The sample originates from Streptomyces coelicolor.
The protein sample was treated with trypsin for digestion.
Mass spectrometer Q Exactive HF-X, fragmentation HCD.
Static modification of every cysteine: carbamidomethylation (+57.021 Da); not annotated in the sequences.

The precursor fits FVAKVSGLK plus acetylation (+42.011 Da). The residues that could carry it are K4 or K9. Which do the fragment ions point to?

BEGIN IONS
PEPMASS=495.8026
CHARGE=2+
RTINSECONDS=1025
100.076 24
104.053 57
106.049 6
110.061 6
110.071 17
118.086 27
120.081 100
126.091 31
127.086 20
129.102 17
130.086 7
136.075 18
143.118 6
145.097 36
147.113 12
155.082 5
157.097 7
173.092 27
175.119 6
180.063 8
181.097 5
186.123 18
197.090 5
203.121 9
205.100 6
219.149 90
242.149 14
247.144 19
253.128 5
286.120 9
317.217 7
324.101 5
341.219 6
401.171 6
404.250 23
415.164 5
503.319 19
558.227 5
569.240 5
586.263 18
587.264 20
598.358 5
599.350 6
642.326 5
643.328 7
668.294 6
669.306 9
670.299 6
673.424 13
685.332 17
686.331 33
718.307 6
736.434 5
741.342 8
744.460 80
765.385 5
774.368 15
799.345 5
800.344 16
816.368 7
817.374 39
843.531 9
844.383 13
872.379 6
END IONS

The signal assigned to y1 at 147.113, y4 at 404.250 and y5 at 503.319 is compatible with K4 and not with K9. FVAK(ac)VSGLK, with K4 as the site.

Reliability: very high
Peak labels: 120.081 imm. F | 126.091 imm. K(ac)-NH3 | 129.102 y1-H2O | 130.086 y1-NH3 | 143.118 imm. K(ac) | 147.113 y1 | 219.149 a2 | 247.144 b2 | 317.217 y3 | 341.219 int(VAK(ac)) | 404.250 y4 | 503.319 y5 | 673.424 y6 | 744.460 y7 | 843.531 y8